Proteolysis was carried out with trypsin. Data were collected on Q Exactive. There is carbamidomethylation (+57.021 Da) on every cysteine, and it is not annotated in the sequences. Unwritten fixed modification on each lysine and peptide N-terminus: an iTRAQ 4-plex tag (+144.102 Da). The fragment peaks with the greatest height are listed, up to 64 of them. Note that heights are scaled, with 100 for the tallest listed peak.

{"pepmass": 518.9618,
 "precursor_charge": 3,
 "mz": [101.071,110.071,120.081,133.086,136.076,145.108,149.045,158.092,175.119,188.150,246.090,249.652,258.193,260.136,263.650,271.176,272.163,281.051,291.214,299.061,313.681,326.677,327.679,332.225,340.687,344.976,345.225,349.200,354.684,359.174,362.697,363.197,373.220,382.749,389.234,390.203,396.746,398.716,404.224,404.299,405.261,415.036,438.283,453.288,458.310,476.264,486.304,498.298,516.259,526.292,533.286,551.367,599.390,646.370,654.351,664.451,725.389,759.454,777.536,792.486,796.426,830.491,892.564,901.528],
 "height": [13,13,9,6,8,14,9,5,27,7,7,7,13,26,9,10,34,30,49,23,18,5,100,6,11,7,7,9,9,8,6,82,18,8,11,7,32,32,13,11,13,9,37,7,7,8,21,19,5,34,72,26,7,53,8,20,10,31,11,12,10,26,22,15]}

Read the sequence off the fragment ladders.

The precursor ion at m/z 518.9618 carries charge 3+, so its neutral mass is 1553.864 Da.

y series, C-terminal end first, starting from the mass of water plus a proton (19.018):
y1 175.119: +156.101 = R
y ion 476.264: +301.145 = a gap of unknown composition
y ion 533.286: +57.022 = G
y ion 646.370: +113.084 = L/I
y ion 759.454: +113.084 = L/I
y ion 830.491: +71.037 = A
y ion 901.528: +71.037 = A
The gap from the last y ion to the whole peptide (MH+) is 653.34, which corresponds to a gap of unknown composition

b ladder (N-terminus first), start = proton (1.007):
b1 258.193: +257.186 = L/I with the terminal +144.10
b2 389.234: +131.041 = M
b3 526.292: +137.058 = H
b4 654.351: +128.059 = Q
b5 725.389: +71.038 = A
b6 796.426: +71.037 = A

The steps fix LMHQAALLG(301.145 Da)R, where a mass stands for residues that they leave open. I and L are not distinguished.

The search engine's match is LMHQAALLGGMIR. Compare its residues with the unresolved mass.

- GMI: calculated 301.146, observed 301.145
The whole peptide comes to 1553.866 Da, against 1553.864 measured.

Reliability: 0.99
Peak labels:
ion	m/z
imm Q	101.071
imm H	110.071
whole tag	145.108
y1-NH3	158.092
y1	175.119
GGM internal	246.090
b1	258.193
b3^2	263.650
y2-NH3	271.176
b4^2	327.679
b5-NH3^2	354.684
LGGM internal	359.174
b5^2	363.197
b2	389.234
b6-NH3^2	390.203
b6^2	398.716
y4	476.264
a3	498.298
y5-NH3	516.259
b3	526.292
y5	533.286
y6	646.370
b4	654.351
b5	725.389
y7	759.454
b6	796.426
y8	830.491
y9	901.528